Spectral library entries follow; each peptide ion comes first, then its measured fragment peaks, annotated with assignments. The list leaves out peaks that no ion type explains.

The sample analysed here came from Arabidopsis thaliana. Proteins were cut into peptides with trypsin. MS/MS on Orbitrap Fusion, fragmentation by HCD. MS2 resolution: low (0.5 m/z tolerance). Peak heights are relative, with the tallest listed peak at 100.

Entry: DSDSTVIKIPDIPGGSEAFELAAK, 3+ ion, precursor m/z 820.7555
(289.29 : 6) "y3",(318.09 : 6) "b3",(385.21 : 7) "y4-17",(387.20 : 5) "b4-18",
(402.33 : 5) "y4",(587.21 : 11) "b6-18",(588.80 : 100) "y12^2+",(605.37 : 12) "b6",
(678.41 : 8) "y6",(718.32 : 9) "b7",(749.44 : 16) "y7",(750.30 : 5) "y7 13C",
(846.43 : 6) "b8",(871.99 : 5) "y17^2+",(878.47 : 5) "y8",(959.50 : 21) "b9",
(960.69 : 15) "b9 13C",(1022.51 : 11) "y10",(1023.41 : 6) "y10 13C",(1079.60 : 25) "y11",
(1080.56 : 13) "y11 13C",(1171.65 : 16) "b11",(1172.54 : 8) "b11 13C",(1176.49 : 37) "y12",
(1177.54 : 23) "y12 13C",(1284.65 : 10) "b12"
Confidence in the match: 99%

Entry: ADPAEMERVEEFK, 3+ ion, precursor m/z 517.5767
(276.13 : 4) "y2-18",(294.23 : 26) "y2",(405.17 : 3) "y3-18",(423.25 : 3) "y3",
(455.72 : 100) "y11^3+",(552.19 : 3) "y4",(599.05 : 41) "y9^2+",(634.31 : 54) "y10^2+",
(682.83 : 51) "y11^2+",(740.62 : 3) "y12^2+",(936.46 : 6) "y7",(1067.49 : 5) "y8",
(1068.43 : 4) "y8 13C",(1196.53 : 6) "y9",(1197.51 : 4) "y9 13C",(1267.67 : 5) "y10",
(1268.57 : 4) "y10 13C"
Confidence in the match: 99%

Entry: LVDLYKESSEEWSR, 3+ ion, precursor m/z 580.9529
(213.15 : 15) "b2",(328.19 : 11) "b3",(448.21 : 10) "y3",(569.38 : 18) "y9^2+",
(577.22 : 10) "y4",(650.74 : 15) "y10^2+",(707.52 : 14) "y11^2+",(765.02 : 100) "y12^2+",
(793.34 : 7) "y6",(814.32 : 10) "y13^2+",(862.40 : 3) "y7-18",(880.43 : 28) "y7",
(881.40 : 13) "y7 13C",(1009.44 : 34) "y8",(1010.39 : 24) "y8 13C",(1137.51 : 20) "y9",
(1138.45 : 11) "y9 13C",(1300.53 : 10) "y10",(1301.47 : 8) "y10 13C"
Confidence in the match: 99%

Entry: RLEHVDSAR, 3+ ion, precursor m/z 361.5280
(242.22 : 9) "a2",(246.32 : 12) "y2",(268.88 : 22) "b4^2+",(316.19 : 9) "y3-17",
(333.26 : 52) "y3",(371.29 : 39) "a3",(375.75 : 10) "b6^2+",(399.24 : 100) "b3",
(400.21 : 19) "b3 13C",(448.23 : 66) "y4",(536.38 : 51) "b4",(537.37 : 14) "b4 13C",
(547.31 : 29) "y5",(548.29 : 8) "y5 13C"
Confidence in the match: 99%

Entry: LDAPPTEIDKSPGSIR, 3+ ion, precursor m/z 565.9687
(201.01 : 9) "a2",(229.08 : 29) "b2",(265.19 : 5) "y5^2+",(300.13 : 3) "b3",
(529.48 : 11) "y5",(551.13 : 3) "y10^2+",(560.08 : 3) "parent-18^3+",(616.27 : 7) "y6",
(650.59 : 43) "y12^2+",(689.87 : 3) "y13-18^2+",(699.10 : 100) "y13^2+",(744.47 : 7) "y7",
(791.80 : 5) "y15^2+",(972.51 : 5) "y9",(1202.48 : 3) "y11",(1299.59 : 8) "y12",
(1300.67 : 3) "y12 13C"
Confidence in the match: 99%